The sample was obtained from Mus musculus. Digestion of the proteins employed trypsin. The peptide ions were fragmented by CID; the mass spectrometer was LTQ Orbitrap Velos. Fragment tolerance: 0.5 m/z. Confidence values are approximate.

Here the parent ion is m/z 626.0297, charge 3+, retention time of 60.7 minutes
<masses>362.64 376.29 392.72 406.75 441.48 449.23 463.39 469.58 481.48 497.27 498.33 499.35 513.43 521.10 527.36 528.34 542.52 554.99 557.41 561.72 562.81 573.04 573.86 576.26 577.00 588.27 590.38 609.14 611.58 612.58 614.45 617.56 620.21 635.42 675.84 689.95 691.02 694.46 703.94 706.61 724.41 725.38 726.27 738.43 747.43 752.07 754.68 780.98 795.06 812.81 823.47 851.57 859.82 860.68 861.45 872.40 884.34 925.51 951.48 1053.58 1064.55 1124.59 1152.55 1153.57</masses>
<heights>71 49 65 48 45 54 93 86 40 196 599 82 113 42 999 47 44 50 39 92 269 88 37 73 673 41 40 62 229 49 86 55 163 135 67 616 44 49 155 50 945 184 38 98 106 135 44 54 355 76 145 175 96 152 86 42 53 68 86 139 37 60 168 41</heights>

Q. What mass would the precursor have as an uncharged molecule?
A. 1875.067 Da, the result of (m/z minus 1.00728) times 3.

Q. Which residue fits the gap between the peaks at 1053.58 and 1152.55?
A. Observed 98.97, residue mass 99.07, matched to valine (V).

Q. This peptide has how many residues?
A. The peptide is 13 residues long.

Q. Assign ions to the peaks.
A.
498.33	y4+
724.41	y6+
362.64	y6++
823.47	y7+
951.48	y8+
1064.55	y9+
406.75	b4++
925.51	b5+
463.39	b5++
1053.58	b6+
527.36	b6++
1152.55	b7+
577.00	b7++
689.95	b9++
738.43	b10++
795.06	b11++
851.57	b12++
620.21	precursor-H2O+++
499.35	y4+ isotope
725.38	y6+ isotope
1153.57	b7+ isotope

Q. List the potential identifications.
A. [+229.1629]-RPC[+125.0477]TIQVPEPILR
Certainty: 99%

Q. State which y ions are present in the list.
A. y4, y6, y7, y8 and y9.

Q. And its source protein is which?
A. ATP-dependent RNA helicase DHX30 (Dhx30, Q99PU8), residues 367 to 379; number of other genes with the same peptide: 1.

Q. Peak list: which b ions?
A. b4, b5, b6, b7, b9, b10, b11 and b12.